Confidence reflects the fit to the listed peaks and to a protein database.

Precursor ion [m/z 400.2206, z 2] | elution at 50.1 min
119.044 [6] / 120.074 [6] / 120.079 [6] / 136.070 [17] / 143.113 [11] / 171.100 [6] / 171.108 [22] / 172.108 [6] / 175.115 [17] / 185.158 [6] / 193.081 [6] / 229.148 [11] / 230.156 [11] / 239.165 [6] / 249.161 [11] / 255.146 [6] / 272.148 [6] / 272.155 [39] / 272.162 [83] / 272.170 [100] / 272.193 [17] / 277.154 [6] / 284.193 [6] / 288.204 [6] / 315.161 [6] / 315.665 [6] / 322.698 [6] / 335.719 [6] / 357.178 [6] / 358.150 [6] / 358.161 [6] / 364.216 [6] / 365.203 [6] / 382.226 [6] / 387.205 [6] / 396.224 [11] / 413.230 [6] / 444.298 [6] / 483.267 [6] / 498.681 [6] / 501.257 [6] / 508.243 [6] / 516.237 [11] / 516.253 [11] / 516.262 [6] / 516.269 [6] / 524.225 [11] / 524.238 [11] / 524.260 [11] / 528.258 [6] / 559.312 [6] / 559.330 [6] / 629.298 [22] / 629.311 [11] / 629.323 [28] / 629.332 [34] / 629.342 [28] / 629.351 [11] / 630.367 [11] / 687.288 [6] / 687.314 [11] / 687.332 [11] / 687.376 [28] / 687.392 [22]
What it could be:
1) GLLEDPR - 0.90
Precursor mass error: +3.8 ppm
Share of listed intensity explained: 24%
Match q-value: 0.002
Protein match: Long-chain-fatty-acid--CoA ligase (CHLRE_13g566650v5, A0A2K3CZB0)
Precursor neutral mass: 798.427 Da
Residues whose order the peaks leave open: G1-L2
Assignments: y1+ 175.115; y2-NH3+ 255.146; y2+ 272.170; b3+ 284.193; y5++ 315.161; int(LED) 358.161; y3+ 387.205; b4+ 413.230; y4+ 516.237; b5+ 528.258; y5+ 629.323

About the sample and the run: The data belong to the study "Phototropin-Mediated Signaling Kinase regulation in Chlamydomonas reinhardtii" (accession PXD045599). Sample origin: Chlamydomonas reinhardtii. Phosphoproteomics of Chlamydomonas reinhardtii wild type and phototropin mutant cells to find kinases in the phototropin signaling pathway. Cells were dark acclimated and then exposed to blue light. Digested with trypsin. Which instrument? TripleTOF 5600.